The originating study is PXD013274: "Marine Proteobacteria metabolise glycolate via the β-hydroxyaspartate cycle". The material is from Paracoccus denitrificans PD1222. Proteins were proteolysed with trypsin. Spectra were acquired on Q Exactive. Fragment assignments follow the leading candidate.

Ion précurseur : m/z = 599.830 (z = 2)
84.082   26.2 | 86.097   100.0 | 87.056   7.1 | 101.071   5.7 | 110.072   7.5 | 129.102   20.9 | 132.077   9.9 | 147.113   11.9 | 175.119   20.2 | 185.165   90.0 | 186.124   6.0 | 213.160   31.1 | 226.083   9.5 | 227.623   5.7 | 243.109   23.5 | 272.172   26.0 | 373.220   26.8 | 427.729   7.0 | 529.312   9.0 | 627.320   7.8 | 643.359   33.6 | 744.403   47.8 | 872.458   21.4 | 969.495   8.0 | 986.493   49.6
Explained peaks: 175.119 -> y1 | 272.172 -> y2 | 373.220 -> y3 | 529.312 -> y5 | 643.359 -> y6 | 744.403 -> y7 | 872.458 -> y8 | 986.493 -> y9 | 213.160 -> b2 | 427.729 -> y8-H2O(2+) | 185.165 -> a2 | 243.109 -> internal-NQ | 86.097 -> imm. L/I | 87.056 -> imm. N | 101.071 -> imm. Q
Rank 1: IVNQTNGVTPR
Reliability: 99%
Alternative assignments: -
PTMs: none | Molecular formula: C50H87N17O17 | Measured neutral mass: 1197.645 Da